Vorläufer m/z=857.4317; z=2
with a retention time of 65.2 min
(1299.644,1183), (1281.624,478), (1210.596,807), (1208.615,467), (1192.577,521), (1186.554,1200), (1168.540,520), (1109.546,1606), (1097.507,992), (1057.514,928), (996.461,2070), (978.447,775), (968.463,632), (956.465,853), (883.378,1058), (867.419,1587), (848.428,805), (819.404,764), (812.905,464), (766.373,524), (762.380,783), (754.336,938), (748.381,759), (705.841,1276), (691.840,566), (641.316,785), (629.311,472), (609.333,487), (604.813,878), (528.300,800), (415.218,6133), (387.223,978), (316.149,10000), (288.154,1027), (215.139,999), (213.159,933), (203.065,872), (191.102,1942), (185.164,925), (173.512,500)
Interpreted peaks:
185.164 int. IV-CO
191.102 y2
203.065 b2
213.159 int. IV
215.139 int. LT
288.154 a3
316.149 b3
387.223 a4
415.218 b4
528.300 b5
641.316 b11++
705.841 b12++
762.380 b13++
812.905 b14++
819.404 y7
848.428 precursor-H2O++
956.465 y8
1057.514 y9
1168.540 y10-H2O
1186.554 y10
1281.624 b11
1299.644 y11
First choice: SDIVIETHKEEELTA
Posterior probability: 50%
Runners-up: SDLVIETHKEEELTA, probability 50%
The sequence fits with Ile and with Leu.

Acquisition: Source species: Triticum aestivum. Conditions of this sample: material: leaf. Protease used: trypsin. Spectra were acquired on Orbitrap Fusion.